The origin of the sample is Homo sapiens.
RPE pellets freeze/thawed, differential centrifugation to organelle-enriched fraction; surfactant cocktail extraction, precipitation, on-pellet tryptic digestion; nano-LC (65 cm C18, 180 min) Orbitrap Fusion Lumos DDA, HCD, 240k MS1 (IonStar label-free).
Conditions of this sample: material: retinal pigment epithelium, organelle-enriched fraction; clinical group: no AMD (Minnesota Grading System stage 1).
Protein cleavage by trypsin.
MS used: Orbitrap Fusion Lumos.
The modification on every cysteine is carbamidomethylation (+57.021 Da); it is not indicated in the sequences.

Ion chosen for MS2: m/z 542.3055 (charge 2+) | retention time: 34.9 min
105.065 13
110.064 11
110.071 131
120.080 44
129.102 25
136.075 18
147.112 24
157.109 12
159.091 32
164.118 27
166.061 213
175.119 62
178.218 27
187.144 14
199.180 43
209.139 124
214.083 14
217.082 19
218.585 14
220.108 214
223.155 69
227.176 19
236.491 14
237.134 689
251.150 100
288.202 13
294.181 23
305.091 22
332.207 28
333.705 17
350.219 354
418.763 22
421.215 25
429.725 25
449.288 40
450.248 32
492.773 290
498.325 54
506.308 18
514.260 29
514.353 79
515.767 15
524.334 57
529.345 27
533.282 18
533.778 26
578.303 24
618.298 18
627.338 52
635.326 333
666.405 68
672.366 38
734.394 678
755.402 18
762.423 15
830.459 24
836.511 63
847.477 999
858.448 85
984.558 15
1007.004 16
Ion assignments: y1 at 175.12, y4 at 450.25, y5 at 578.30, y6 at 635.33, y7 at 734.39, y8 at 847.48, y9++ at 492.77, b2 at 237.13, b3 at 350.22, b4 at 449.29, b5 at 506.31, b8 at 762.42, y1-H2O at 157.11, y6-NH3 at 618.30, y8-NH3 at 830.46, b3-H2O at 332.21, a2 at 209.14, internal HL-CO at 223.16, internal HL at 251.15, H immonium at 110.07, F immonium at 120.08
Possible sequences: {"VHLVGQGAFR": "99%"}
Formula: C49H78N16O12; Precursor mass error: -1.9 ppm; Bond coverage: 8 of 9; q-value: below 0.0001; Observed mass: 1082.596 Da; Residues the ladder does not order: G7-A8